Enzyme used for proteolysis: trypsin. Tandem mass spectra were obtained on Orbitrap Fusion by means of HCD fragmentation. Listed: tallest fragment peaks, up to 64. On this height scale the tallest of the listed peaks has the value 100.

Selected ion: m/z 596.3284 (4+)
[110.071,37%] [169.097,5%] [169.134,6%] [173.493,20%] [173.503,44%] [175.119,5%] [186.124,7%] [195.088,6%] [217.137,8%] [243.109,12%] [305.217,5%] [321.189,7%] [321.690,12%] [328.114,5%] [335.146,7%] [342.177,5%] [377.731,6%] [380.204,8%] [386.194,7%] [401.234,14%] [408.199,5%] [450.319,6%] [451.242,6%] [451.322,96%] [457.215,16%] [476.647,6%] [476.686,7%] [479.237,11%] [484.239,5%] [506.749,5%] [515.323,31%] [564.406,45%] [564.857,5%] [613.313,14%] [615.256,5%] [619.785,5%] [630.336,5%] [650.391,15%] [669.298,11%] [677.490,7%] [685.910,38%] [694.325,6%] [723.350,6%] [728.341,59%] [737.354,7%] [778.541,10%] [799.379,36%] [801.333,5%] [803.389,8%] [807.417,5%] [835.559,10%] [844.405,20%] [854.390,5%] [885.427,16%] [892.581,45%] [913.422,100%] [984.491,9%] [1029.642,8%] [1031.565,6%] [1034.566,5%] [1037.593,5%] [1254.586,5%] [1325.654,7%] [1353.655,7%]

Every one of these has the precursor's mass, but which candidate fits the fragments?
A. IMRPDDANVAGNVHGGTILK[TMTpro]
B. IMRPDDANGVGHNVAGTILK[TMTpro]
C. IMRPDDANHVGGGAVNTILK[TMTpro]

A
Matched b and y ions by option: 20 for A, 11 for B and 11 for C.

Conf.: 99%
Peak annotations: {"b8": 913.42, "y1": 451.32, "b6": 728.34, "y6": 892.58, "y2": 564.41, "y11 2+": 685.91, "imm(H)": 110.07, "b7": 799.38, "y7 2+": 515.32, "b17-H2O 2+": 844.41, "b8 2+": 457.22, "a8": 885.43, "y10 2+": 650.39, "b3": 401.23, "b5": 613.31, "internal AGN": 243.11, "y5": 835.56, "y4": 778.54, "y7": 1029.64, "a2": 217.14, "y3": 677.49, "b14-NH3 2+": 737.35, "b13": 1353.66, "internal HG": 195.09, "b12": 1254.59, "internal GNVH": 408.20, "internal PDD": 328.11, "y8 2+": 564.86, "internal NVAG": 342.18, "intact tag": 305.22, "b9 2+": 506.75}